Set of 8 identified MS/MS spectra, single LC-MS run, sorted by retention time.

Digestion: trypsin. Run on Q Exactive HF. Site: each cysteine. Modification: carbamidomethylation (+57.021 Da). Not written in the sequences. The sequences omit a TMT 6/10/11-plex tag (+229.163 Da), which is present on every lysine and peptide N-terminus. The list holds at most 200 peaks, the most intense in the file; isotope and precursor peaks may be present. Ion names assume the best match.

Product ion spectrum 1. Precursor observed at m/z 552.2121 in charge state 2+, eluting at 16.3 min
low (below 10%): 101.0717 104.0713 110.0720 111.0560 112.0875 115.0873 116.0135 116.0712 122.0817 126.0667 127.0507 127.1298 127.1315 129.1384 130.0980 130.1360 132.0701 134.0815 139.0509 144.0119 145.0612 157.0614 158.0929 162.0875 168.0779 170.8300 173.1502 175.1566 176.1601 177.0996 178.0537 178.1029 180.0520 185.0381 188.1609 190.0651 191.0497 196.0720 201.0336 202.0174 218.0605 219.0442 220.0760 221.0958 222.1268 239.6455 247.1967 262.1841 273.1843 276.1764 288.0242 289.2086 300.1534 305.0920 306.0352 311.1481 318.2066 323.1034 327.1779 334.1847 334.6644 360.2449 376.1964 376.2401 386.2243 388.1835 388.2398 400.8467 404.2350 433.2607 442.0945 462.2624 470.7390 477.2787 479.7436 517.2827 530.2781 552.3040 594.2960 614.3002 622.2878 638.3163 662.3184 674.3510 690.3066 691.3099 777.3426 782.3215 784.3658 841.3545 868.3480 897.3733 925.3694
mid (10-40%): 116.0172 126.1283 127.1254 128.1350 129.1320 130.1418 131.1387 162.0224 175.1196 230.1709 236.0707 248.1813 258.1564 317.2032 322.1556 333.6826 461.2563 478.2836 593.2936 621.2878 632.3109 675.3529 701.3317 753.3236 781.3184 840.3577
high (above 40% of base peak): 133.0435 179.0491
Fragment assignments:
mz,ion
179.0491,y1
236.0707,y2
323.1034,y3
317.2032,b1
404.2350,b2
461.2563,b3
621.2878,b4
781.3184,b5
868.3480,b6
925.3694,b7
218.0605,y2-H2O
305.0920,y3-H2O
386.2243,b2-H2O
289.2086,a1
376.2401,a2
433.2607,a3
593.2936,a4
753.3236,a5
840.3577,a6
897.3733,a7
133.0435,immonium C(cam)
230.1709,intact tag
126.1283,reporter
127.1254,reporter
127.1298,reporter
127.1315,reporter
128.1350,reporter
129.1320,reporter
129.1384,reporter
130.1360,reporter
130.1418,reporter
131.1387,reporter
180.0520,y1 M+1
318.2066,b1 M+1
462.2624,b3 M+1
594.2960,a4 M+1
622.2878,b4 M+1
782.3215,b5 M+1
841.3545,a6 M+1
Suggested sequence: SSGCCSGC - 0.99
Modifications: only the fixed ones; Cleavages seen: 7 of 7

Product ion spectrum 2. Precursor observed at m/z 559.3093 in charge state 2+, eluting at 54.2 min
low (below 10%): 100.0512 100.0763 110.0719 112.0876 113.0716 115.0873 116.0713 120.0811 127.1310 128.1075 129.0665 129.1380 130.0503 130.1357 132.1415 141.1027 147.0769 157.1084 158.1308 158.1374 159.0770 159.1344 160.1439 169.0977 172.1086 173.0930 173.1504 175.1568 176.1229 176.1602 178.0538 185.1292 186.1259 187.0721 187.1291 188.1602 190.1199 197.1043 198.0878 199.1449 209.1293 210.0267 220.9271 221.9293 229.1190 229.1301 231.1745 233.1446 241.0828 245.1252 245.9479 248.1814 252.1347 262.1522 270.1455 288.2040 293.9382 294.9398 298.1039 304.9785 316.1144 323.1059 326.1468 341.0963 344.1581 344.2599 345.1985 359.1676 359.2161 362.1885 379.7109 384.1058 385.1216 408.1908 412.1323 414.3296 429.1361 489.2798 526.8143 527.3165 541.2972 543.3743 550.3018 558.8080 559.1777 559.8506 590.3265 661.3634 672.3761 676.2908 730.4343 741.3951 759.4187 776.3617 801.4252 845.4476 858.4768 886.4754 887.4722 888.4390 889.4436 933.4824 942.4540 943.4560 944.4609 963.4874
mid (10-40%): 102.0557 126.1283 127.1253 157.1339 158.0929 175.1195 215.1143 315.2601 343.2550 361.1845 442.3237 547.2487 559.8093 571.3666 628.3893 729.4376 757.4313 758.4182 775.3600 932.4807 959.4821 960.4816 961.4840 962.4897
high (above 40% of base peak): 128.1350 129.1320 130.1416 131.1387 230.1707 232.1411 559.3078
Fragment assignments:
mz,ion
175.1195,y1
232.1411,y2
361.1845,y3
547.2487,y5
676.2908,y6
775.3600,y7
343.2550,b1
442.3237,b2
571.3666,b3
628.3893,b4
757.4313,b5
886.4754,b6
157.1084,y1-H2O
158.0929,y1-NH3
215.1143,y2-NH3
344.1581,y3-NH3
315.2601,a1
414.3296,a2
543.3743,a3
729.4376,a5
858.4768,a6
550.3018,precursor-H2O++
559.3078,precursor++
159.0770,internal EG-CO
187.0721,internal EG
229.1190,internal VE
298.1039,internal EGE-H2O
316.1144,internal EGE
102.0557,immonium E
112.0876,immonium R-NH3
230.1707,intact tag
126.1283,reporter
127.1253,reporter
127.1310,reporter
128.1350,reporter
129.1320,reporter
129.1380,reporter
130.1357,reporter
130.1416,reporter
131.1387,reporter
132.1415,reporter M+1
176.1229,y1 M+1
231.1745,intact tag M+1
233.1446,y2 M+1
344.2599,b1 M+1
362.1885,y3 M+1
559.8093,precursor++ M+1
730.4343,a5 M+1
776.3617,y7 M+1
887.4722,b6 M+1
Suggested sequence: LVEGEEGR - 0.99
Modifications: only the fixed ones; Cleavages seen: 7 of 7

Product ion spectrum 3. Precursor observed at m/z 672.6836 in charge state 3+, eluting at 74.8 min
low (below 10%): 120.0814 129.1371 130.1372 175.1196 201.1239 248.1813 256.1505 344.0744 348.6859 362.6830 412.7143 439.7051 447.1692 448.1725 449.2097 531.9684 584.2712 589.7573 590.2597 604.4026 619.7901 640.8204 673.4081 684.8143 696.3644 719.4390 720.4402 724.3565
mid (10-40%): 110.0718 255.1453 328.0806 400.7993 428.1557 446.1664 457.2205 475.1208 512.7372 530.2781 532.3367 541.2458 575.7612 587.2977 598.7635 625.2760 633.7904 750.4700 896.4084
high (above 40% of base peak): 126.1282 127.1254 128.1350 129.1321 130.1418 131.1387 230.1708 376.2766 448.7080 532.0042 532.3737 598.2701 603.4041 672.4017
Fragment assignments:
mz,ion
376.2766,y1
603.4041,y4
750.4700,y5
530.2781,b3
587.2977,b4
724.3565,b5
362.6830,b5++
896.4084,b7
448.7080,b7++
512.7372,b8++
541.2458,b9++
598.2701,b10++
633.7904,b11++
439.7051,b7-H2O++
589.7573,b10-NH3++
625.2760,b11-NH3++
696.3644,a5
110.0718,immonium H
120.0814,immonium F
230.1708,intact tag
126.1282,reporter
127.1254,reporter
128.1350,reporter
129.1321,reporter
129.1371,reporter
130.1372,reporter
130.1418,reporter
131.1387,reporter
449.2097,b7++ M+1
590.2597,b10-NH3++ M+1
604.4026,y4 M+1
Suggested sequence: GQDGHGDQGNAFAGVK - 0.99
Modifications: only the fixed ones; Cleavages seen: 10 of 15

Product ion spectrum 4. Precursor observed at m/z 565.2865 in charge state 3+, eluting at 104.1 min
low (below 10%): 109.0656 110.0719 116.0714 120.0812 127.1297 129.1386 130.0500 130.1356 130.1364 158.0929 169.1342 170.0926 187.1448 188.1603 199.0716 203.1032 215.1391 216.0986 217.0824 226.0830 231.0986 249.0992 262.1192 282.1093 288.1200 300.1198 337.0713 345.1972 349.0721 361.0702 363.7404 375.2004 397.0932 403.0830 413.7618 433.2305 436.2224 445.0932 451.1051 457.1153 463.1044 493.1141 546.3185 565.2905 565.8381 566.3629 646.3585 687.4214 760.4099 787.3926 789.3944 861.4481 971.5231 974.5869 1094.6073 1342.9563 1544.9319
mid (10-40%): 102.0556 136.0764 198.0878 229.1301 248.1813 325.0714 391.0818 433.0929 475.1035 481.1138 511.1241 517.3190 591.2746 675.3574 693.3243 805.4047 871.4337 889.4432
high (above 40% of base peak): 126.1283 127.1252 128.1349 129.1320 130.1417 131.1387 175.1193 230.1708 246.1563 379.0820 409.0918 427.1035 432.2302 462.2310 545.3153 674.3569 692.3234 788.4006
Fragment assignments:
mz,ion
175.1193,y1
246.1563,y2
375.2004,y3
462.2310,y4
591.2746,y5
692.3234,y6
805.4047,y7
345.1972,b1
432.2302,b2
545.3153,b3
674.3569,b4
788.4006,b5
889.4432,b6
158.0929,y1-NH3
229.1301,y2-NH3
787.3926,y7-H2O
871.4337,b6-H2O
517.3190,a3
646.3585,a4
760.4099,a5
861.4481,a6
565.2905,precursor+++
187.1448,internal TL-CO
198.0878,internal NT-H2O
199.0716,internal ES-H2O
203.1032,internal TE-CO
215.1391,internal TL
216.0986,internal NT
217.0824,internal ES
231.0986,internal TE
288.1200,internal SEA
102.0556,immonium E
230.1708,intact tag
126.1283,reporter
127.1252,reporter
127.1297,reporter
128.1349,reporter
129.1320,reporter
129.1386,reporter
130.1356,reporter
130.1364,reporter
130.1417,reporter
131.1387,reporter
433.2305,b2 M+1
546.3185,b3 M+1
675.3574,b4 M+1
693.3243,y6 M+1
Suggested sequence: DSLENTLTESEAR - 0.99
Modifications: only the fixed ones; Cleavages seen: 12 of 12

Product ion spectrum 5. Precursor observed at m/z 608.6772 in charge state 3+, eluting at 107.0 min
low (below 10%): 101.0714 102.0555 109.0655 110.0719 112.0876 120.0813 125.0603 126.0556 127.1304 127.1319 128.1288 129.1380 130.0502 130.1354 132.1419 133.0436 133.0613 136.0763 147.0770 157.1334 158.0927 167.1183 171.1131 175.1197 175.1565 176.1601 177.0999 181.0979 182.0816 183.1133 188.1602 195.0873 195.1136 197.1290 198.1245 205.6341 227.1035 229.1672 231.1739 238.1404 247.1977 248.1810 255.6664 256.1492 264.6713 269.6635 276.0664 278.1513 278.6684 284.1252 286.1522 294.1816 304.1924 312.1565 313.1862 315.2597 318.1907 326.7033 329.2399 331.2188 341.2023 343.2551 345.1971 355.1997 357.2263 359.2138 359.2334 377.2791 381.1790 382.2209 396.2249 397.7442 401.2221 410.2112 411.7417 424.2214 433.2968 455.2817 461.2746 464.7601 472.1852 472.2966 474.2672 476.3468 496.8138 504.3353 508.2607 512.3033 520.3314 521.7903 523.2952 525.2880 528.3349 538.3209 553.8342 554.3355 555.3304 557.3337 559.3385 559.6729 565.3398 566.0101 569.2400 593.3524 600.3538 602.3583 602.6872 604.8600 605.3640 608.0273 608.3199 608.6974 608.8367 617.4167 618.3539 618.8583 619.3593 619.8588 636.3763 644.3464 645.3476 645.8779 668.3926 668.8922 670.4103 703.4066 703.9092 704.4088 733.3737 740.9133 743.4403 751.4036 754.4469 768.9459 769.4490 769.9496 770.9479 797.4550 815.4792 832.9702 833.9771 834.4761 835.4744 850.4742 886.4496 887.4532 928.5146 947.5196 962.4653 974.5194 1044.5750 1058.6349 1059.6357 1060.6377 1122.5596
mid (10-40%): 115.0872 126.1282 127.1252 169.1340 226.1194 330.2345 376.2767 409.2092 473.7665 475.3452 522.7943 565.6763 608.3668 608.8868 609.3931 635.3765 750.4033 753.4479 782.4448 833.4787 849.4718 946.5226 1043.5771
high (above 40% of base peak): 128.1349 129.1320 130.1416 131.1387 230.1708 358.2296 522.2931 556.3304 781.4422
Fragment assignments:
mz,ion
376.2767,y1
475.3452,y2
635.3765,y3
318.1907,y3++
750.4033,y4
849.4718,y5
946.5226,y6
473.7665,y6++
1043.5771,y7
522.2931,y7++
358.2296,b1
455.2817,b2
556.3304,b3
781.4422,b5
618.3539,y3-NH3
733.3737,y4-NH3
928.5146,y6-H2O
464.7601,y6-H2O++
538.3209,b3-H2O
330.2345,a1
528.3349,a3
753.4479,a5
167.1183,internal PP-CO
169.1340,internal PV-CO
195.1136,internal PP
197.1290,internal PV
198.1245,internal PQ-CO
226.1194,internal PQ
276.0664,internal DC
294.1816,internal PPV
312.1565,internal PVD
409.2092,internal PPVD
424.2214,internal PTPQ
472.1852,internal PVDC
569.2400,internal PPVDC
101.0714,immonium Q
133.0436,immonium C(cam)
230.1708,intact tag
126.1282,reporter
127.1252,reporter
127.1304,reporter
127.1319,reporter
128.1288,reporter
128.1349,reporter
129.1320,reporter
129.1380,reporter
130.1354,reporter
130.1416,reporter
131.1387,reporter
132.1419,reporter M+1
231.1739,intact tag M+1
359.2334,b1 M+1
377.2791,y1 M+1
410.2112,internal PPVD M+1
474.2672,y6++ M+1
476.3468,y2 M+1
522.7943,y7++ M+1
523.2952,y7++ M+2
557.3337,b3 M+1
636.3763,y3 M+1
751.4036,y4 M+1
754.4469,a5 M+1
782.4448,b5 M+1
850.4742,y5 M+1
947.5196,y6 M+1
1044.5750,y7 M+1
Suggested sequence: QPTPQPPVDCVK - 0.99
Modifications: only the fixed ones; Cleavages seen: 10 of 11

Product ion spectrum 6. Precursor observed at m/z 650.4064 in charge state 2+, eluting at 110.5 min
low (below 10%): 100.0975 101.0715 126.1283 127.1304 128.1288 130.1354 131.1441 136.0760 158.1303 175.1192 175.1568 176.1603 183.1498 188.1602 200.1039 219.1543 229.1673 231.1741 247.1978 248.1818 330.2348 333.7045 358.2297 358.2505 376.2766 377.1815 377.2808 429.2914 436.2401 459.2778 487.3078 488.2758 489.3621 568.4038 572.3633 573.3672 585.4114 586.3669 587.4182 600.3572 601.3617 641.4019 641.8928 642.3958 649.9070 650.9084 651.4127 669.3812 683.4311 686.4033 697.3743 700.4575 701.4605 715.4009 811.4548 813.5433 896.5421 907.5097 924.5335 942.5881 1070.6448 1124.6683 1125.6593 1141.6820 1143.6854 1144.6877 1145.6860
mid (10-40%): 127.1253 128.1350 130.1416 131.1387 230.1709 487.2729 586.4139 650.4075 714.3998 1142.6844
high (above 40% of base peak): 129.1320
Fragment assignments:
mz,ion
376.2766,y1
489.3621,y2
586.4139,y3
700.4575,y4
813.5433,y5
942.5881,y6
358.2297,b1
487.2729,b2
600.3572,b3
714.3998,b4
811.4548,b5
924.5335,b6
568.4038,y3-H2O
683.4311,y4-NH3
697.3743,b4-NH3
907.5097,b6-NH3
330.2348,a1
459.2778,a2
572.3633,a3
686.4033,a4
896.5421,a6
641.4019,precursor-H2O++
641.8928,precursor-NH3++
650.4075,precursor++
101.0715,immonium Q
230.1709,intact tag
126.1283,reporter
127.1253,reporter
127.1304,reporter
128.1288,reporter
128.1350,reporter
129.1320,reporter
130.1354,reporter
130.1416,reporter
131.1387,reporter
131.1441,reporter
231.1741,intact tag M+1
377.2808,y1 M+1
488.2758,b2 M+1
573.3672,a3 M+1
587.4182,y3 M+1
601.3617,b3 M+1
642.3958,precursor-NH3++ M+1
650.9084,precursor++ M+1
651.4127,precursor++ M+2
701.4605,y4 M+1
715.4009,b4 M+1
Suggested sequence: QELNPLK - 0.99
Modifications: only the fixed ones; Cleavages seen: 6 of 6

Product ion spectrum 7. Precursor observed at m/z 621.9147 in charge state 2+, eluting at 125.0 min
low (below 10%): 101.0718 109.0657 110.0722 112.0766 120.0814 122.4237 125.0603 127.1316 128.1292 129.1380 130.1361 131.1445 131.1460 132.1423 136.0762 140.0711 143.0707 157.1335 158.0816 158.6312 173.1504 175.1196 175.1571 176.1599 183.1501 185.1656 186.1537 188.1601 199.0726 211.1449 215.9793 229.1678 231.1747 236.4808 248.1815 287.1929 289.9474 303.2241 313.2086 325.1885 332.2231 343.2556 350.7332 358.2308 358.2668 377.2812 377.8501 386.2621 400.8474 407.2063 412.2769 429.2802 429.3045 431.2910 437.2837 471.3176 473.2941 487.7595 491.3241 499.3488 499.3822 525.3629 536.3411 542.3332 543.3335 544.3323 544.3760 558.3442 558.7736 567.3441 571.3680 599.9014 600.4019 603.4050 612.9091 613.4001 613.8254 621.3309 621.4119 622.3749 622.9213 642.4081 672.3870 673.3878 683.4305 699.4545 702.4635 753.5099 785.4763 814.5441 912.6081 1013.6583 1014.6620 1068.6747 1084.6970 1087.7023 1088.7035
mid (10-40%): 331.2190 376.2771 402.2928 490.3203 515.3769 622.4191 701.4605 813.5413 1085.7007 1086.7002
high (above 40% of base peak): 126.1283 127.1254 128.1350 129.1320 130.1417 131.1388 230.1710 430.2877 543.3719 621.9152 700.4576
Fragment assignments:
mz,ion
376.2771,y1
490.3203,y2
603.4050,y3
700.4576,y4
350.7332,y4++
813.5413,y5
912.6081,y6
331.2190,b1
430.2877,b2
543.3719,b3
753.5099,b5
358.2668,y1-H2O
473.2941,y2-NH3
683.4305,y4-NH3
412.2769,b2-H2O
525.3629,b3-H2O
303.2241,a1
402.2928,a2
515.3769,a3
612.9091,precursor-H2O++
613.4001,precursor-NH3++
621.9152,precursor++
183.1501,internal IP-CO
211.1449,internal IP
325.1885,internal PIN
230.1710,intact tag
126.1283,reporter
127.1254,reporter
127.1316,reporter
128.1292,reporter
128.1350,reporter
129.1320,reporter
129.1380,reporter
130.1361,reporter
130.1417,reporter
131.1388,reporter
131.1445,reporter
131.1460,reporter
132.1423,reporter M+1
231.1747,intact tag M+1
332.2231,b1 M+1
377.2812,y1 M+1
431.2910,b2 M+1
491.3241,y2 M+1
544.3760,b3 M+1
622.4191,precursor++ M+1
622.9213,precursor++ M+2
701.4605,y4 M+1
702.4635,y4 M+2
814.5441,y5 M+1
Suggested sequence: TVIPINK - 0.98
Modifications: only the fixed ones; Cleavages seen: 6 of 6

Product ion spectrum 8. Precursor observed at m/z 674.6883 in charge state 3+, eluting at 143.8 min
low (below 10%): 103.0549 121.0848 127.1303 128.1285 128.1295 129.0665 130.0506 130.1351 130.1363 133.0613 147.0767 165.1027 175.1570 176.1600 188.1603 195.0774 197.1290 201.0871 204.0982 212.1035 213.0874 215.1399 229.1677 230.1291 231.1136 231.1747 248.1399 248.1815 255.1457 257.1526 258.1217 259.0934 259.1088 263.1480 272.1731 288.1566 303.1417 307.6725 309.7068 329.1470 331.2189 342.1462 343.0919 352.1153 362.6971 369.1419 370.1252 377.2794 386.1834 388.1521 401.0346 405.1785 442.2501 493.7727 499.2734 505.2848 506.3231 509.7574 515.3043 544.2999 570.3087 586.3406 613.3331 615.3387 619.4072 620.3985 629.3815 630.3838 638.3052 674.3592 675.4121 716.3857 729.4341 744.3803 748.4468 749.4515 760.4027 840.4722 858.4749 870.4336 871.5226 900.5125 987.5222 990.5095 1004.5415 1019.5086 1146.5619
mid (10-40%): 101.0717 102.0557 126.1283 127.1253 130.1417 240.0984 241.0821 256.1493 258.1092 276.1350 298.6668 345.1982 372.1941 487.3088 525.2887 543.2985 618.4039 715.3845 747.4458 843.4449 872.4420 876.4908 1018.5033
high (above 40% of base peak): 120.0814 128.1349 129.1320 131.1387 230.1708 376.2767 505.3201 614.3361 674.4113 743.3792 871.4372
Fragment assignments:
mz,ion
376.2767,y1
505.3201,y2
618.4039,y3
309.7068,y3++
747.4458,y4
876.4908,y5
1004.5415,y6
345.1982,b1
442.2501,b2
543.2985,b3
614.3361,b4
743.3792,b5
871.4372,b6
1018.5033,b7
1146.5619,b8
487.3088,y2-H2O
729.4341,y4-H2O
858.4749,y5-H2O
987.5222,y6-NH3
493.7727,y6-H2O++
525.2887,b3-H2O
515.3043,a3
586.3406,a4
715.3845,a5
843.4449,a6
990.5095,a7
201.0871,internal AE
240.0984,internal EQ-H2O
241.0821,internal EE-H2O
248.1399,internal QF-CO
258.1092,internal EQ
259.0934,internal EE
276.1350,internal QF
329.1470,internal AEQ
405.1785,internal EQF
101.0717,immonium Q
102.0557,immonium E
120.0814,immonium F
230.1708,intact tag
126.1283,reporter
127.1253,reporter
127.1303,reporter
128.1285,reporter
128.1295,reporter
128.1349,reporter
129.1320,reporter
130.1351,reporter
130.1363,reporter
130.1417,reporter
131.1387,reporter
121.0848,immonium F M+1
231.1747,intact tag M+1
377.2794,y1 M+1
506.3231,y2 M+1
544.2999,b3 M+1
615.3387,b4 M+1
619.4072,y3 M+1
716.3857,a5 M+1
744.3803,b5 M+1
748.4468,y4 M+1
749.4515,y4 M+2
872.4420,b6 M+1
1019.5086,b7 M+1
Suggested sequence: DPTAEQFQEELEK - 0.99
Modifications: only the fixed ones; Cleavages seen: 12 of 12